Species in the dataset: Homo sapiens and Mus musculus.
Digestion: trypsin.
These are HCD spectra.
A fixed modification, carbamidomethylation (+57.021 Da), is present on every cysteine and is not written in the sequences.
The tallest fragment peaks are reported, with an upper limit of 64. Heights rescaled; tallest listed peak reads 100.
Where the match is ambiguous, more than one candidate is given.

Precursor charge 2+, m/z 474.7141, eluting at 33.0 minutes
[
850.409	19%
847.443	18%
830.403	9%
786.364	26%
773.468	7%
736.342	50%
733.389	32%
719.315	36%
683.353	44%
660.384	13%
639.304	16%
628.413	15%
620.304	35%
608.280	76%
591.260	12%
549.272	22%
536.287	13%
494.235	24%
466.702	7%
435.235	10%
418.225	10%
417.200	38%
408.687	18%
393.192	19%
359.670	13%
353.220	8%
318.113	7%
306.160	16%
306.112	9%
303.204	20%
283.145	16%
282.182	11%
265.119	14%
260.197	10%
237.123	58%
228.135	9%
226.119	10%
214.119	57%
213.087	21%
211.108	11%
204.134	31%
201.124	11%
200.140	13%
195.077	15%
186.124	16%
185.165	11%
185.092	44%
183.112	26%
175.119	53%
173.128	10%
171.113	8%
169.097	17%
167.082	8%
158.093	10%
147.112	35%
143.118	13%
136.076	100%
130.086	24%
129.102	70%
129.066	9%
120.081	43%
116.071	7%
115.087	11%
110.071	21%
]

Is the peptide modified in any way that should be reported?
No, none to report.

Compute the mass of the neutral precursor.
The expression (m/z − 1.00728) × 2 evaluates to 947.414 Da.

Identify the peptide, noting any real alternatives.
DPQNTSMR
Chance of being right: 0.99

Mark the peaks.
158.093 [y1-NH3], 175.119 [y1], 185.092 [a2], 195.077 [b2-H2O], 213.087 [b2], 306.160 [y2], 359.670 [y6-H2O²⁺], 393.192 [y3], 408.687 [y7-NH3²⁺], 417.200 [y7²⁺], 494.235 [y4], 591.260 [y5-NH3], 608.280 [y5], 719.315 [y6-NH3], 736.342 [y6]